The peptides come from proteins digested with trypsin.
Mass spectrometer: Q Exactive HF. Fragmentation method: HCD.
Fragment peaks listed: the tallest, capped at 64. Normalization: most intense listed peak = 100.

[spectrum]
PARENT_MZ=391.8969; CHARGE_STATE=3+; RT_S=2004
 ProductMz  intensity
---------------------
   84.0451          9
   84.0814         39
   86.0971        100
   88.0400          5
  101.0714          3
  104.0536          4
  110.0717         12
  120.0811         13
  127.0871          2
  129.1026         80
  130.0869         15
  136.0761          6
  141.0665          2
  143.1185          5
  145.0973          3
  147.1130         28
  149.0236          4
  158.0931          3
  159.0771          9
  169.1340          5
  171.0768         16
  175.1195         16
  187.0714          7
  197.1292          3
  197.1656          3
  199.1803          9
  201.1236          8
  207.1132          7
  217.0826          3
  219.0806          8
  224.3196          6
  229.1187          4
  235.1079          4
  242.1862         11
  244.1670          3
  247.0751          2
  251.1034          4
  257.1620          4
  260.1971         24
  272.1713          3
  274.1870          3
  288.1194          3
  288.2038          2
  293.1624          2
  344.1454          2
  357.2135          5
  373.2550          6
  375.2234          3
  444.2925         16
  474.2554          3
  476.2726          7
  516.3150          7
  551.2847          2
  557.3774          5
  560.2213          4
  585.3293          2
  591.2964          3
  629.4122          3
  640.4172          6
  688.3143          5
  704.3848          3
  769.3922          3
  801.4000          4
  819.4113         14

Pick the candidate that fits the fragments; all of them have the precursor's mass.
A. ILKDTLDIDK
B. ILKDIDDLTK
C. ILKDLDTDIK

The peptide is ILKDLDTDIK (C). Looking at matched b and y ions, we get 5 for A, 6 for B and 8 for C.

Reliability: secure
What each peak is: 84.0814: immonium K-NH3; 86.0971: immonium L/I; 88.0400: immonium D; 129.1026: y1-H2O; 130.0869: y1-NH3; 147.1130: y1; 169.1340: b3-H2O 2+; 199.1803: a2; 242.1862: y2-H2O; 260.1971: y2; 344.1454: int DLD; 357.2135: y3-H2O; 375.2234: y3; 474.2554: y8 2+; 476.2726: y4; 591.2964: y5; 704.3848: y6; 801.4000: y7-H2O; 819.4113: y7